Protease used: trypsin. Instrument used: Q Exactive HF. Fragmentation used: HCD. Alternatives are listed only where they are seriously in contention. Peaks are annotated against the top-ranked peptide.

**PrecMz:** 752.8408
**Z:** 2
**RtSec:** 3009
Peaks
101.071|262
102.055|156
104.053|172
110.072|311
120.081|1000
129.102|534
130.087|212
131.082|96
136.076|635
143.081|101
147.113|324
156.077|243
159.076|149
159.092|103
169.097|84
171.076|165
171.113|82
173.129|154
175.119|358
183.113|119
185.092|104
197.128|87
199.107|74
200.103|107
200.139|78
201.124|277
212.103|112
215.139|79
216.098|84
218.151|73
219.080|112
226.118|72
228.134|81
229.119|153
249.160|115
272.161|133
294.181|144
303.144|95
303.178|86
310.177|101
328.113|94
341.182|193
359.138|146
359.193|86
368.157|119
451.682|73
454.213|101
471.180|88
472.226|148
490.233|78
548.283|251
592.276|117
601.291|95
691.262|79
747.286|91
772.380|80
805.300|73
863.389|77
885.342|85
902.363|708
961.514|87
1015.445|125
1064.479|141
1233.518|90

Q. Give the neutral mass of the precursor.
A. M = (m/z − 1.00728) × 2 = 1503.667 Da.

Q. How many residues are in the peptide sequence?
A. The peptide has 14 residues.

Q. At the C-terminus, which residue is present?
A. Residue: histidine (H).

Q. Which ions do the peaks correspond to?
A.
| m/z | ion |
|---|---|
| 102.055 | Imm-E |
| 104.053 | Imm-M |
| 110.072 | Imm-H |
| 120.081 | Imm-F |
| 131.082 | a2 |
| 156.077 | y1 |
| 159.076 | b2 |
| 272.161 | b3 |
| 303.144 | y2 |
| 341.182 | b4-H2O |
| 359.193 | b4 |
| 451.682 | y8++ |
| 471.180 | internal PNSGD |
| 472.226 | b5-H2O |
| 490.233 | b5 |
| 691.262 | y6 |
| 805.300 | y7 |
| 885.342 | y8-NH3 |
| 902.363 | y8 |
| 1015.445 | y9 |
| 1233.518 | y11 |

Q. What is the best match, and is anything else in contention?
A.
1) SAISMLPNSGDEFH: secure

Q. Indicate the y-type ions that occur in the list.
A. y1, y2, y6, y7, y8, y9 and y11.

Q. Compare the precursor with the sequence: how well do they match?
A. Calculated m/z: 752.8405; error: +0.4 ppm.

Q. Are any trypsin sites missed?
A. No missed cleavages.